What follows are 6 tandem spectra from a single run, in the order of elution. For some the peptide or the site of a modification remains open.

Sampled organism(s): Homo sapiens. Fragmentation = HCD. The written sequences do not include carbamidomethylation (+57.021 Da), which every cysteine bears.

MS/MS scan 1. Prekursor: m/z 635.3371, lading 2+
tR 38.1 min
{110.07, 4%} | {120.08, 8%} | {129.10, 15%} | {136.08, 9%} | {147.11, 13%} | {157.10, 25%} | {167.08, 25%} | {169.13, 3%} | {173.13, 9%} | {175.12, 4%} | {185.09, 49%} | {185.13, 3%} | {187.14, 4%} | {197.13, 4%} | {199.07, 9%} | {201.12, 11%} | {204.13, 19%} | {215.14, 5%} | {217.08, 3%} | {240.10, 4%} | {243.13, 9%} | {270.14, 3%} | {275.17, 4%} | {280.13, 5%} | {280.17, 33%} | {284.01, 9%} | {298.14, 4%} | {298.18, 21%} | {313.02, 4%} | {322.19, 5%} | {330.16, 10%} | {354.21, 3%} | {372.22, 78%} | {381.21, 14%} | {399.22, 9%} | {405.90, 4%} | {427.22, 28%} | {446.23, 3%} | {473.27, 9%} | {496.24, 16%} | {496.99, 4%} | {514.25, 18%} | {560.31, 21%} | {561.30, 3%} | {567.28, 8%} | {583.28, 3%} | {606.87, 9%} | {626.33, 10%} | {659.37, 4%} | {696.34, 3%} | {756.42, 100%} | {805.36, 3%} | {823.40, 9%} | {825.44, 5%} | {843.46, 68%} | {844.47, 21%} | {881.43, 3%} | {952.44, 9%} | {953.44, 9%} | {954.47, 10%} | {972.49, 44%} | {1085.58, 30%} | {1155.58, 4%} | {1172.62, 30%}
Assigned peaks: y1-H2O+ = 129.10, y1+ = 147.11, a2+ = 157.10, b2-H2O+ = 167.08, internal PV-CO = 169.13, internal SL-CO = 173.13, b2+ = 185.09, internal PV = 197.13, internal ES-H2O = 199.07, internal SL = 201.12, y2+ = 204.13, internal LE-CO = 215.14, internal ES = 217.08, internal LE = 243.13, internal TPA = 270.14, y3+ = 275.17, b3-H2O+ = 280.17, b3+ = 298.18, internal SLE = 330.16, y4-H2O+ = 354.21, y4+ = 372.22, a4+ = 399.22, b4+ = 427.22, y5+ = 473.27, b5-H2O+ = 496.24, b5+ = 514.25, y6+ = 560.31, prec-H2O++ = 626.33, y7+ = 659.37, y8+ = 756.42, y9-H2O+ = 825.44, y9+ = 843.46, y10+ = 972.49, y11+ = 1085.58, y12-NH3+ = 1155.58, y12+ = 1172.62
Rank 1: PSLESPVSTPAGK
Confidence: 0.99
Modifications: none | Formula: C55H92N14O20 | Calculated mass: 1268.6612 Da | From protein: Deaminated glutathione amidase (NIT1, Q86X76) | Location: 185-197

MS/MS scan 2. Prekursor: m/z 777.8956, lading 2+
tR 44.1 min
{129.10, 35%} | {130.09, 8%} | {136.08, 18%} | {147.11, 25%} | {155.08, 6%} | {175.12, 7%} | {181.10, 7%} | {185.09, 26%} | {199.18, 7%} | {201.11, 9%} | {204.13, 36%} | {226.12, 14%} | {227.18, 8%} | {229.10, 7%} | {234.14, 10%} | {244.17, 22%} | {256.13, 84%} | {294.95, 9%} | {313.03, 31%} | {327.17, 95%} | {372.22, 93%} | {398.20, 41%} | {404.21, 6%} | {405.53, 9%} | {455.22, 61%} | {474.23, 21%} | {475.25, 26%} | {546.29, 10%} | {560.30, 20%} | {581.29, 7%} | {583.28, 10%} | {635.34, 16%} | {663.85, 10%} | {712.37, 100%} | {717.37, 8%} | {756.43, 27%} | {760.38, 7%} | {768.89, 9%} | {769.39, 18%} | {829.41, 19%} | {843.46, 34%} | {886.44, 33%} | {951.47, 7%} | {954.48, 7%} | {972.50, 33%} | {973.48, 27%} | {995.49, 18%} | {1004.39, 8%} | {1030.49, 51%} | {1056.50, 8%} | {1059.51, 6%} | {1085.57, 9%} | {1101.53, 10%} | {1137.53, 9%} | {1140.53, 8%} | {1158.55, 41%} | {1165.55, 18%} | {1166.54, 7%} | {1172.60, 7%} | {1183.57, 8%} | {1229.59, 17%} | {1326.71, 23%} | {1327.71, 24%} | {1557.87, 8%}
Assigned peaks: y1-H2O+ = 129.10, y1-NH3+ = 130.09, y1+ = 147.11, a2+ = 201.11, y2+ = 204.13, internal PAG = 226.12, b2+ = 229.10, internal TPAG = 327.17, y4+ = 372.22, y6+ = 560.30, internal PGPSLE = 581.29, b6+ = 583.28, y13++ = 635.34, y14++ = 663.85, y15++ = 712.37, y8+ = 756.43, prec-H2O++ = 768.89, prec-NH3++ = 769.39, y9+ = 843.46, y10-H2O+ = 954.48, y10+ = 972.50, b10+ = 995.49, y11+ = 1085.57, b12-H2O+ = 1165.55, y12+ = 1172.60, b12+ = 1183.57, y14+ = 1326.71, y14+ isotope = 1327.71
Rank 1: MPGPSLESPVSTPAGK
Confidence: 0.99
Modifications: none | Formula: C67H111N17O23S | Calculated mass: 1553.7759 Da | From protein: Deaminated glutathione amidase (NIT1, Q86X76) | Location: 182-197

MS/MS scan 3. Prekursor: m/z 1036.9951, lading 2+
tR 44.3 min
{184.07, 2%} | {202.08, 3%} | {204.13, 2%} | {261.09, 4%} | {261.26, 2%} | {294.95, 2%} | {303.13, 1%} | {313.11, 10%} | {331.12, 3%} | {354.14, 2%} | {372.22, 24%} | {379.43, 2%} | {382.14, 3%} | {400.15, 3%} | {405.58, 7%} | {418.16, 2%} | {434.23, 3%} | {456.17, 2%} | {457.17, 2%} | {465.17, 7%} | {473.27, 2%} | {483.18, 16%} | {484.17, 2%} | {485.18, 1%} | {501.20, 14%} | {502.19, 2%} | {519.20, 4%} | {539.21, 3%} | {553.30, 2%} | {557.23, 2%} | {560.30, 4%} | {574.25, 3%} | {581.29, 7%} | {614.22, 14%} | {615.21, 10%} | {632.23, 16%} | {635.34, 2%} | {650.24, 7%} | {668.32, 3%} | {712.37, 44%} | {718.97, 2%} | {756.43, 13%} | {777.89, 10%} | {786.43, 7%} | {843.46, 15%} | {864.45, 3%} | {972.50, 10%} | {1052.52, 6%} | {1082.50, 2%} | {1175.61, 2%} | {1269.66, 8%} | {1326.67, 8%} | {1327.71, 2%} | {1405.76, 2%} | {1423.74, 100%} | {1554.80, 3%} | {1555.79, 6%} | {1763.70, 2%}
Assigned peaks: internal SN-H2O = 184.07, internal SN = 202.08, y2+ = 204.13, a3+ = 303.13, b3-H2O+ = 313.11, b3+ = 331.12, y4+ = 372.22, b4-H2O+ = 400.15, b4+ = 418.16, y5+ = 473.27, b5-H2O+ = 501.20, b5+ = 519.20, y6+ = 560.30, internal PGPSLE = 581.29, b6-H2O+ = 632.23, y13++ = 635.34, b6+ = 650.24, y15++ = 712.37, y8+ = 756.43, y16++ = 777.89, y9+ = 843.46, y10+ = 972.50, y13+ = 1269.66, y14+ = 1326.67, y15+ = 1423.74, y16+ = 1554.80
Rank 1: ESNSTMPGPSLESPVSTPAGK
Confidence: 0.99
Modifications: none | Formula: C86H141N23O34S | Calculated mass: 2071.9732 Da | From protein: Deaminated glutathione amidase (NIT1, Q86X76) | Location: 177-197

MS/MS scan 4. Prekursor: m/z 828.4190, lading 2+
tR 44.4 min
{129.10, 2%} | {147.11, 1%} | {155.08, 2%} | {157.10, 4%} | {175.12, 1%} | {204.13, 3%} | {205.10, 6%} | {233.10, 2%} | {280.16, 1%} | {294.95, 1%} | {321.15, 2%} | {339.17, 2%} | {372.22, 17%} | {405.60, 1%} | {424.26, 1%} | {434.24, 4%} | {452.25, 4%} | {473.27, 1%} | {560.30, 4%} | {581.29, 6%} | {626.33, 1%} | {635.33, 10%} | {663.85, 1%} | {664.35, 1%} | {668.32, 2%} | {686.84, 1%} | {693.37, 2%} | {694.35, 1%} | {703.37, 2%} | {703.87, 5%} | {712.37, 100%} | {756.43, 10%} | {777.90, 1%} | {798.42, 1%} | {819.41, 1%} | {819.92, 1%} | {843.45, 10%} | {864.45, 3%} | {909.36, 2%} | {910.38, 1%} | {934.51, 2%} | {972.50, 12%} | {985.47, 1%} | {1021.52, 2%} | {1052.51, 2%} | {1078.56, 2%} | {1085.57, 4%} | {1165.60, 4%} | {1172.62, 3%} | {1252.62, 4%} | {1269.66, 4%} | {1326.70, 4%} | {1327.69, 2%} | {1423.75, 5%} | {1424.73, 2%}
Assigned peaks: y1-H2O+ = 129.10, y1+ = 147.11, internal PG = 155.08, y2+ = 204.13, a2+ = 205.10, b2+ = 233.10, internal PGPS = 339.17, y4+ = 372.22, internal PGPSL = 452.25, y5+ = 473.27, y6+ = 560.30, internal PGPSLE = 581.29, y13-H2O++ = 626.33, y13++ = 635.33, y14++ = 663.85, y14++ isotope = 664.35, y15-H2O++ = 703.37, y15++ = 712.37, y8+ = 756.43, y16++ = 777.90, prec-H2O++ = 819.41, y9+ = 843.45, y10+ = 972.50, y11+ = 1085.57, y12+ = 1172.62, y13+ = 1269.66, y14+ = 1326.70, y15+ = 1423.75
Rank 1: TMPGPSLESPVSTPAGK
Confidence: 0.99
Modifications: none | Formula: C71H118N18O25S | Calculated mass: 1654.8236 Da | From protein: Deaminated glutathione amidase (NIT1, Q86X76) | Location: 181-197

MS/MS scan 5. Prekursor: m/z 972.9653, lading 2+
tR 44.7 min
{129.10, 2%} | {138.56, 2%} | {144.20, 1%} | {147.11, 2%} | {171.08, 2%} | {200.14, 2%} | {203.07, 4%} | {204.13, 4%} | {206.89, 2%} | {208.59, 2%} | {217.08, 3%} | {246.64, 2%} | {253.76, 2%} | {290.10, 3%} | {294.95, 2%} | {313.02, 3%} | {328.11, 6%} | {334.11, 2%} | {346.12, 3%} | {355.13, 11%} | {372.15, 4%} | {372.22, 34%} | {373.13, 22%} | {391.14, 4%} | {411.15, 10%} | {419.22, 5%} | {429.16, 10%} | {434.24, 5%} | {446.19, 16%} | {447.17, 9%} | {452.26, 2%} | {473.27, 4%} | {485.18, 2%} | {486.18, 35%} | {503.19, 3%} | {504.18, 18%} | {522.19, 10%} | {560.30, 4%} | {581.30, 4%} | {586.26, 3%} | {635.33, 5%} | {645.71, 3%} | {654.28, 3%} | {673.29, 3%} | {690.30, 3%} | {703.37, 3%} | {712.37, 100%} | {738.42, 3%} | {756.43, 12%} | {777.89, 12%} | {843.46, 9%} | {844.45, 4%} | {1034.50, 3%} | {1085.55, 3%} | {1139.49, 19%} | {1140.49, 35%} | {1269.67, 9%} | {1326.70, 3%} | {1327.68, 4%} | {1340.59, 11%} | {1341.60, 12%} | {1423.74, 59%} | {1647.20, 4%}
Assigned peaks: y1-H2O+ = 129.10, y1+ = 147.11, b2+ = 203.07, y2+ = 204.13, internal ES = 217.08, b3+ = 290.10, y4+ = 372.22, b4-H2O+ = 373.13, b4+ = 391.14, y5+ = 473.27, b5-H2O+ = 504.18, b5+ = 522.19, y6+ = 560.30, internal PGPSLE = 581.30, y13++ = 635.33, y15-H2O++ = 703.37, y15++ = 712.37, y8-H2O+ = 738.42, y8+ = 756.43, y16++ = 777.89, y9+ = 843.46, y13+ = 1269.67, y14+ = 1326.70, y15+ = 1423.74
Rank 1: SN[+0.9840]STMPGPSLESPVSTPAGK
Confidence: 0.99
Modifications: deamidation on N2 | Formula: C81H133N21O32S | Calculated mass: 1943.9146 Da | From protein: Deaminated glutathione amidase (NIT1, Q86X76) | Location: 178-197

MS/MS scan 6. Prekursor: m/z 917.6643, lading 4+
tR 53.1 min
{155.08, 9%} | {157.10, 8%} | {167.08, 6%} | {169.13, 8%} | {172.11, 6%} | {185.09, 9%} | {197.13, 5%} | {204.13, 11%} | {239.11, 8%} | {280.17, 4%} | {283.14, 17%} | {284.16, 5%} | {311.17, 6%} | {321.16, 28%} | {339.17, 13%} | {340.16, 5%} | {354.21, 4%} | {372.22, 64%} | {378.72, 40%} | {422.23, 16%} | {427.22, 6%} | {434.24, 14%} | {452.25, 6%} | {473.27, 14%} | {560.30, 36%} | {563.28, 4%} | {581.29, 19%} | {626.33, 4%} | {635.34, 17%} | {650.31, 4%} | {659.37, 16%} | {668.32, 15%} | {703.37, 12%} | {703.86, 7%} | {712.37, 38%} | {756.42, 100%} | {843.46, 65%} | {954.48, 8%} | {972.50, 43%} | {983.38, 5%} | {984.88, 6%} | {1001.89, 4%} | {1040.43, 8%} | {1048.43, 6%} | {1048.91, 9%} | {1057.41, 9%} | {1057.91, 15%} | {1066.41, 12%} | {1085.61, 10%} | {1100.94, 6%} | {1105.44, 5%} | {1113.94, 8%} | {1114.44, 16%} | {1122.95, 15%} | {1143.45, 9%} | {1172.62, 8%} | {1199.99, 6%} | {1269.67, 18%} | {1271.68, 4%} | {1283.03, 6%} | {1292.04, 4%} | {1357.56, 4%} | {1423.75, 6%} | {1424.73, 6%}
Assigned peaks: internal PG = 155.08, internal PS-CO = 157.10, internal PS-H2O = 167.08, internal PV-CO = 169.13, internal PS = 185.09, internal PV = 197.13, y2+ = 204.13, internal PGQ = 283.14, internal SPV = 284.16, internal PGPS = 339.17, internal PGQG = 340.16, y4-H2O+ = 354.21, y4+ = 372.22, y8++ = 378.72, y9++ = 422.23, internal PGPSL = 452.25, y5+ = 473.27, y6+ = 560.30, internal PGPSLE = 581.29, y13-H2O++ = 626.33, y13++ = 635.34, y7+ = 659.37, y15-H2O++ = 703.37, y15-NH3++ = 703.86, y15++ = 712.37, y8+ = 756.42, y9+ = 843.46, y10-H2O+ = 954.48, y10+ = 972.50, b19-H2O++ = 1048.43, b19-NH3++ = 1048.91, b20-H2O++ = 1113.94, b20-NH3++ = 1114.44, b20++ = 1122.95, y12+ = 1172.62, b22++ = 1199.99, y13+ = 1269.67, b24-H2O++ = 1283.03, b24++ = 1292.04, y15+ = 1423.75
Rank 1: HLCDVEIPGQGPMCESN[+0.9840]STMPGPSLESPVSTPAGK
Confidence: 0.55
Could also be: HLCDVEIPGQ[+0.9840]GPMCESNSTMPGPSLESPVSTPAGK (prob. 0.30)
Localization is not certain.
From protein: Deaminated glutathione amidase (NIT1, Q86X76) | Location: 163-197